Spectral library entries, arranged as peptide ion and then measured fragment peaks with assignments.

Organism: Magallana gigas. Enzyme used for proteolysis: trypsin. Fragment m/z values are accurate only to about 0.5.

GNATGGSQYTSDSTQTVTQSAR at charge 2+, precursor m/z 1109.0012
mz[1091.48]=1.00
mz[1090.61]=0.59
mz[562.25]=0.58 = y5
mz[934.46]=0.46
mz[1381.59]=0.44 = y13
mz[1078.48]=0.40 = y10
mz[1280.54]=0.37 = y12
mz[762.28]=0.34 = y7
mz[821.45]=0.32
mz[1544.64]=0.29 = y14
mz[1092.57]=0.27
mz[1382.59]=0.23 = y13 isotope
mz[1281.52]=0.22 = y12 isotope
mz[988.07]=0.22 = y19^2
mz[1073.49]=0.22
mz[935.48]=0.21
mz[804.40]=0.18
mz[937.50]=0.18 = y18^2 or b10
mz[1193.52]=0.18 = y11
mz[1655.58]=0.18 = b17
mz[1074.48]=0.17
mz[890.48]=0.17 = y8
mz[750.33]=0.17
mz[917.39]=0.16
mz[822.46]=0.14
mz[1545.65]=0.14 = y14 isotope
mz[1638.60]=0.14 = b17-NH3
mz[1079.53]=0.14 = y10 isotope
mz[786.39]=0.14
mz[919.33]=0.14 = b10-H2O
mz[1082.09]=0.14
mz[733.31]=0.13
mz[661.26]=0.13 = y6
mz[803.42]=0.12
mz[1048.50]=0.12
mz[1023.58]=0.12 = y20^2
mz[991.48]=0.11 = y9
mz[1637.62]=0.11 = b17-H2O
mz[819.35]=0.11 = b9-NH3
mz[918.46]=0.10
Confidence: high

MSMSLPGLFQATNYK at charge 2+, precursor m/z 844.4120
mz[1138.52]=1.00 = y10
mz[1139.51]=0.46 = y10 isotope
mz[871.39]=0.12 = y7
mz[532.16]=0.07 = b5-H2O
mz[401.19]=0.07
mz[550.18]=0.07 = b5
mz[383.24]=0.07
mz[835.45]=0.05 = prec-H2O^2
mz[514.17]=0.05
mz[1251.62]=0.04 = y11
mz[522.27]=0.04 = a5
mz[722.22]=0.04
mz[1041.49]=0.04 = y9
mz[735.58]=0.04 = y13^2
mz[474.29]=0.03
mz[872.36]=0.03 = y7 isotope
mz[966.40]=0.03 = y8-H2O
mz[366.21]=0.03
mz[1079.51]=0.03
mz[626.63]=0.03
mz[569.71]=0.03 = y10^2
mz[724.41]=0.03 = y6
mz[799.53]=0.03
mz[1150.57]=0.03
mz[419.16]=0.03 = b4-H2O
mz[1252.65]=0.03 = y11 isotope
mz[538.10]=0.03
mz[525.20]=0.02 = y4
mz[609.15]=0.02
mz[504.24]=0.02
mz[817.40]=0.02 = b8
mz[596.33]=0.02 = y5
mz[826.84]=0.02
mz[288.15]=0.02
mz[456.26]=0.02
mz[1042.45]=0.02 = y9 isotope
mz[424.33]=0.02
mz[853.39]=0.02 = y7-H2O
mz[781.23]=0.02
mz[338.24]=0.02
Confidence: high

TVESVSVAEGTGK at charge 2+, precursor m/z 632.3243
mz[748.39]=1.00 = y8
mz[623.10]=0.93 = prec-H2O^2
mz[1063.47]=0.67 = y11
mz[623.89]=0.47
mz[510.88]=0.47
mz[860.45]=0.42
mz[614.46]=0.42
mz[562.29]=0.38 = y6
mz[498.16]=0.33 = b5-H2O
mz[661.33]=0.32 = y7
mz[749.39]=0.30 = y8 isotope
mz[934.45]=0.30 = y10
mz[532.32]=0.28 = y11^2
mz[1064.46]=0.25 = y11 isotope
mz[861.46]=0.22
mz[491.25]=0.20 = y5
mz[847.50]=0.16 = y9
mz[608.41]=0.16
mz[480.22]=0.16
mz[526.34]=0.15
mz[516.11]=0.15 = b5
mz[430.87]=0.15
mz[620.39]=0.14
mz[611.29]=0.14
mz[385.18]=0.14
mz[481.32]=0.13
mz[666.35]=0.13
mz[588.54]=0.13
mz[613.49]=0.13
mz[718.33]=0.12
mz[615.39]=0.12
mz[362.24]=0.12 = y4
mz[617.51]=0.11
mz[867.40]=0.11
mz[662.29]=0.10 = y7 isotope
mz[201.08]=0.10 = b2
mz[585.22]=0.09 = b6-H2O
mz[603.31]=0.09 = b6
mz[610.35]=0.09
mz[935.40]=0.09 = y10 isotope
Confidence: high

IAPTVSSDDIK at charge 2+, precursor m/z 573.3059
mz[481.36]=1.00 = y9^2
mz[564.08]=0.23 = prec-H2O^2
mz[555.37]=0.11
mz[961.48]=0.09 = y9
mz[564.78]=0.06
mz[902.42]=0.06
mz[664.31]=0.05 = y6
mz[516.32]=0.05
mz[636.32]=0.04
mz[482.33]=0.04
mz[472.33]=0.04
mz[479.46]=0.03
mz[470.29]=0.03
mz[962.46]=0.03 = y9 isotope
mz[957.45]=0.03
mz[702.31]=0.03
mz[554.62]=0.02
mz[260.32]=0.02 = y2
mz[546.37]=0.02
mz[783.43]=0.02
mz[629.22]=0.02
mz[243.13]=0.02
mz[903.41]=0.02
mz[549.31]=0.02
mz[464.33]=0.02
mz[401.30]=0.02
mz[556.25]=0.02
mz[561.42]=0.02
mz[542.28]=0.01
mz[498.26]=0.01
mz[510.22]=0.01
mz[901.37]=0.01
mz[886.46]=0.01
mz[375.33]=0.01
mz[864.35]=0.01
mz[550.43]=0.01
mz[958.47]=0.01
mz[649.89]=0.01
mz[744.39]=0.01
mz[904.29]=0.01
Confidence: high